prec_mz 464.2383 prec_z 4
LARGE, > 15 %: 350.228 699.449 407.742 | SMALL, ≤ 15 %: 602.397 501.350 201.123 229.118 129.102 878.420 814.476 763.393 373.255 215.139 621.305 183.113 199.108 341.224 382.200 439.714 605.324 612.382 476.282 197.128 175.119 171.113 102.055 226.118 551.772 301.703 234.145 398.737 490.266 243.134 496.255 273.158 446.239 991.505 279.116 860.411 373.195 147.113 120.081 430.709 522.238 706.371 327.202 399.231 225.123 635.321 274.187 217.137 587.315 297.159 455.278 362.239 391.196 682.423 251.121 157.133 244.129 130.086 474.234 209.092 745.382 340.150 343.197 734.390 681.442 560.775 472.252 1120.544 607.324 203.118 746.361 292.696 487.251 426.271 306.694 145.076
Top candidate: VDKFMIELDGTENKSK (99%)
Mods: none | Calculated monoisotopic mass: 1852.9241 Da | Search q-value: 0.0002 | Organism: Homo sapiens | Residues the ladder does not order: V1-K3
Marked peaks:
- y(1)-H2O, 129.10
- y(8), 878.42
- y(7), 763.39
- b(5), 621.31
- y(7) 2+, 382.20
- y(8) 2+, 439.71
- y(5), 605.32
- y(4), 476.28
- E immonium, 102.06
- y(10)-H2O 2+, 551.77
- y(2), 234.15
- b(4), 490.27
- y(9) 2+, 496.26
- y(9), 991.51
- y(8)-H2O, 860.41
- y(7)-H2O 2+, 373.20
- y(1), 147.11
- F immonium, 120.08
- y(8)-H2O 2+, 430.71
- y(6), 706.37
- y(5)-H2O, 587.32
- y(3), 362.24
- y(1)-NH3, 130.09
- y(7)-H2O, 745.38
- b(3), 343.20
- b(6), 734.39
- y(10) 2+, 560.78
- b(4)-H2O, 472.25
- y(10), 1120.54
- y(7)-NH3, 746.36
- y(9)-H2O 2+, 487.25

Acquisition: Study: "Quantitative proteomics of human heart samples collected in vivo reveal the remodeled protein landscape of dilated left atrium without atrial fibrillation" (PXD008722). Species of origin: Homo sapiens. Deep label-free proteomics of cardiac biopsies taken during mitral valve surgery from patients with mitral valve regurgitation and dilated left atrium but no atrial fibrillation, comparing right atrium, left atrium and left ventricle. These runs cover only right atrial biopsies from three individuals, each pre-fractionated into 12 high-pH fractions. Sample details: material: right atrium biopsy; clinical group: mitral valve regurgitation; fraction: 11. Digestion: trypsin. Instrument: Q Exactive, HCD.